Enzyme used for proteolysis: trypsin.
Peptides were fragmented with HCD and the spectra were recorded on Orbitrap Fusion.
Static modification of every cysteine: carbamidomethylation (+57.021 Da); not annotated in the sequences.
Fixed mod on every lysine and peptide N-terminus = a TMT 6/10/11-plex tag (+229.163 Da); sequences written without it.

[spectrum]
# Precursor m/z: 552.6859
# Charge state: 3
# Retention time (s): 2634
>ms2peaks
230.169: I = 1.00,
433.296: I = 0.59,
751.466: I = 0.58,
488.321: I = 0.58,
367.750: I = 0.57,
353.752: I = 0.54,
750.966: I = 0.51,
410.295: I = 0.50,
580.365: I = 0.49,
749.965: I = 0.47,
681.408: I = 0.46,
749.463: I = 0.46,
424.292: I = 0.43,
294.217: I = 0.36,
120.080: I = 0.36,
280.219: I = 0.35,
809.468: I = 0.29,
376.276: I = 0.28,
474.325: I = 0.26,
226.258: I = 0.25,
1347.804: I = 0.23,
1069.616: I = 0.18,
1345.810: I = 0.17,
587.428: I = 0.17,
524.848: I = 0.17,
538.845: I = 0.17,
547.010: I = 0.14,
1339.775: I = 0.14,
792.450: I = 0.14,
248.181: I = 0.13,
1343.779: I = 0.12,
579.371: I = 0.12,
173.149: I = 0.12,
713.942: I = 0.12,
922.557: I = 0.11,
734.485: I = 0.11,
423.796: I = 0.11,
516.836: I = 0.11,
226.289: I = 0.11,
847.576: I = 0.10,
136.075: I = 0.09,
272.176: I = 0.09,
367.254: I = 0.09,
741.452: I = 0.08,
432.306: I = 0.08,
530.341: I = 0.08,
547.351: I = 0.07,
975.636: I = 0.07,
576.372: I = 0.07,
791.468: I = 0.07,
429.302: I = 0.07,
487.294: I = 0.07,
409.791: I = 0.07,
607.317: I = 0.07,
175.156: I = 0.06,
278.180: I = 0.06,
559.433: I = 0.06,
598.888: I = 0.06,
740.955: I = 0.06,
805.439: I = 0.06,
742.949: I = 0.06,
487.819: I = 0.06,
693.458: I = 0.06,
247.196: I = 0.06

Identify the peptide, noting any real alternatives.
KFIQTFGK
Probability: 0.99

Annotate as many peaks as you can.
230.17 -> tag ion | 433.30 -> y2 | 488.32 -> b4++ | 367.75 -> b2++ | 580.37 -> y3 | 681.41 -> y4 | 424.29 -> b3++ | 294.22 -> b1++ | 120.08 -> immonium F | 809.47 -> y5 | 376.28 -> y1 | 1069.62 -> y7 | 587.43 -> b1 | 538.85 -> b5++ | 547.01 -> precursor-NH3+++ | 792.45 -> y5-NH3 | 922.56 -> y6 | 734.49 -> b2 | 847.58 -> b3 | 975.64 -> b4 | 559.43 -> a1

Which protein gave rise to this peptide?
DNA-dependent protein kinase catalytic subunit (PRKDC, P78527), residues 3631 to 3638.